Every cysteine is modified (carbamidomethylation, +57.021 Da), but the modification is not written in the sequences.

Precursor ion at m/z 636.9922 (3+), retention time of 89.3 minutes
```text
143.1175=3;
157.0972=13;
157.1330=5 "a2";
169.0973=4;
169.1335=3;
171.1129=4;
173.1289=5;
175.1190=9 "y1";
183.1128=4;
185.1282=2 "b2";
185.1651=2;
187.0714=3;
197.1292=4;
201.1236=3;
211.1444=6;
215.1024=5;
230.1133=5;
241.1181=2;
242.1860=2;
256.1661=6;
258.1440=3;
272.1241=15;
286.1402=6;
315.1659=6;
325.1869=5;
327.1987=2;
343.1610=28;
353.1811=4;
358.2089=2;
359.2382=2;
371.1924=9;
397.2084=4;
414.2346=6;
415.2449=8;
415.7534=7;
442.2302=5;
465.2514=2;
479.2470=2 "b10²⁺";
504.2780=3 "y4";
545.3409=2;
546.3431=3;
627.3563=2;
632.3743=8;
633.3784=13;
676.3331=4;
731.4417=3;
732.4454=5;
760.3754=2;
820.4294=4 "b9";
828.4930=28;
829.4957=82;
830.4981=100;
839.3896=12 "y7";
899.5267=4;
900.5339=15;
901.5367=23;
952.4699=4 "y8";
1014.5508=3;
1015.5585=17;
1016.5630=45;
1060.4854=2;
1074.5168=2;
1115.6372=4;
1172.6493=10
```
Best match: ALGHGVDLGHIYGDSLER (highly likely)
Mods: none; Elemental formula: C83H129N25O27; Theoretical neutral mass: 1907.9490 Da; Precursor error: +3.0 ppm; Intensity explained: 7%; Species: Rattus norvegicus; Stretches of unproven order: A1-L2, G3-G9, Y12-D14, S15-E17

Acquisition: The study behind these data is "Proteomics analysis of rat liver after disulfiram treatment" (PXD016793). Origin (species): Rattus norvegicus. Conditions of this sample: strain: Sprague-Dawley; material: liver; treatment: none (standard diet alone); dose: 0 mg/kg body weight; medium: standard diet; time: 12 weeks. The digestion used trypsin. Mass spectrometer: Q Exactive. Fragmentation method: HCD.